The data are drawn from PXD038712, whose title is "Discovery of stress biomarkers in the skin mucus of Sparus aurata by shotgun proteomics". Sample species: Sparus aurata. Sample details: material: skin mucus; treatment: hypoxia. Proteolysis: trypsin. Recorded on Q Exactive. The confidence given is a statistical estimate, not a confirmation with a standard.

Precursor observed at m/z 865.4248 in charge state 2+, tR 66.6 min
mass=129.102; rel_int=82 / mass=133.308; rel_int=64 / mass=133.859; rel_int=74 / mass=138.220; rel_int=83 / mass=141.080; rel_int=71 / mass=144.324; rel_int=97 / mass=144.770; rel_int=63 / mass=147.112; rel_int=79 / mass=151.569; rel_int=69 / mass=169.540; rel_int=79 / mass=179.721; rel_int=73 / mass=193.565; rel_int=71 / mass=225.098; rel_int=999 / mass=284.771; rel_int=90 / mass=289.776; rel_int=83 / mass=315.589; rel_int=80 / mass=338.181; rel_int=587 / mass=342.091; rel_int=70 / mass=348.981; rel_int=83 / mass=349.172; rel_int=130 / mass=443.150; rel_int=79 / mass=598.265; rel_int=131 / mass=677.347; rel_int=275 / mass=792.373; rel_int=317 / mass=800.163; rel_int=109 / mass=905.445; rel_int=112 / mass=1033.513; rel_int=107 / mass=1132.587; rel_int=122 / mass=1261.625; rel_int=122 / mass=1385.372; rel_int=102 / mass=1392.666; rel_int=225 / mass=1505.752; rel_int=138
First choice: SHLMEVQLN[Deamidated]GGTISDK
Confidence: high
Molecular formula: C72H120N20O27S; Share of listed intensity explained: 68%; Cleavages seen: 9 of 15; Protein: Large ribosomal subunit protein uL3 (RPL3, A0A671X145); Position in protein: 190-205; Taxon: Sparus aurata; Order taken from the database: S1-H2, Q7-L8, G10-I13, S14-D15
Peak identities:
mass=129.102; rel_int=82; assignment=y1-H2O / mass=133.308; rel_int=64; assignment=? / mass=133.859; rel_int=74; assignment=? / mass=138.220; rel_int=83; assignment=? / mass=141.080; rel_int=71; assignment=? / mass=144.324; rel_int=97; assignment=? / mass=144.770; rel_int=63; assignment=? / mass=147.112; rel_int=79; assignment=y1 / mass=151.569; rel_int=69; assignment=? / mass=169.540; rel_int=79; assignment=? / mass=179.721; rel_int=73; assignment=? / mass=193.565; rel_int=71; assignment=? / mass=225.098; rel_int=999; assignment=b2 / mass=284.771; rel_int=90; assignment=? / mass=289.776; rel_int=83; assignment=? / mass=315.589; rel_int=80; assignment=? / mass=338.181; rel_int=587; assignment=b3 / mass=342.091; rel_int=70; assignment=? / mass=348.981; rel_int=83; assignment=? / mass=349.172; rel_int=130; assignment=y3 / mass=443.150; rel_int=79; assignment=? / mass=598.265; rel_int=131; assignment=b5 / mass=677.347; rel_int=275; assignment=y7 / mass=792.373; rel_int=317; assignment=y8 / mass=800.163; rel_int=109; assignment=? / mass=905.445; rel_int=112; assignment=? / mass=1033.513; rel_int=107; assignment=y10 / mass=1132.587; rel_int=122; assignment=y11 / mass=1261.625; rel_int=122; assignment=y12 / mass=1385.372; rel_int=102; assignment=? / mass=1392.666; rel_int=225; assignment=y13 / mass=1505.752; rel_int=138; assignment=y14